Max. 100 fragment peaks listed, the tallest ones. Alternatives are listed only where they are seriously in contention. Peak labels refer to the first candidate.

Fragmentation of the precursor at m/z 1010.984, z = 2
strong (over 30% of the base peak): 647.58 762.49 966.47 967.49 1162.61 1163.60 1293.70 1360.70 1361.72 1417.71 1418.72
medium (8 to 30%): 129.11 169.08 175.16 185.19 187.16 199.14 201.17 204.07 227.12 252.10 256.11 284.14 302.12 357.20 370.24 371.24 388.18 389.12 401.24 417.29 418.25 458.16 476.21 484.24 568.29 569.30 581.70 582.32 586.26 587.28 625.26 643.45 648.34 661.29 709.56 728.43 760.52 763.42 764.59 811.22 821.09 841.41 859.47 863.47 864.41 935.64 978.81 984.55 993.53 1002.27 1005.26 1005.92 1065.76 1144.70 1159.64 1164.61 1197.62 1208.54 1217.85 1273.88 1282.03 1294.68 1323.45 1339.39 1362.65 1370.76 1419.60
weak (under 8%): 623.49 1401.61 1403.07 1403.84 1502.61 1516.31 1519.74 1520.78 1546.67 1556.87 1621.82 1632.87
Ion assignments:
  417.29 y3
  762.49 y6
  863.47 y7
  966.47 y8
  1162.61 y10
  1360.70 y12
  1417.71 y13
  709.56 y13++
  1632.87 y15
  389.12 b4
  476.21 b5
  661.29 b7
  859.47 b9
  623.49 y11-H2O++
  256.11 b3-H2O
  371.24 b4-H2O
  458.16 b5-H2O
  586.26 b6-H2O
  841.41 b9-H2O
  175.16 y1 or b2
  1002.27 p-H2O++
  763.42 y6 13C
  864.41 y7 13C
  967.49 y8 13C
  1163.60 y10 13C
  1361.72 y12 13C
  1418.72 y13 13C
Proposed sequence: SSVDSQGPTPVCTPTFLER - high
Mods: none | Elemental formula: C86H137N23O31S | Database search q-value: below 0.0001 | Measured neutral mass: 2019.953 Da | Order not shown by the fragments: S1-D4, P8-T9, P10-V11, P14-F16, L17-R19

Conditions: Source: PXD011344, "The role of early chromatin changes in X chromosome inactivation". The origin of the sample is Mus musculus. Experimental condition: strain: TX1072 female embryonic stem cell line or derived clone; material: embryonic stem cell nuclear extract; extract: anti-FLAG immunoprecipitation, on-bead digest. Peptides were produced with trypsin as the protease. MS2 spectra: HCD, acquired on Orbitrap Fusion. Fragment tolerance: 0.5 m/z.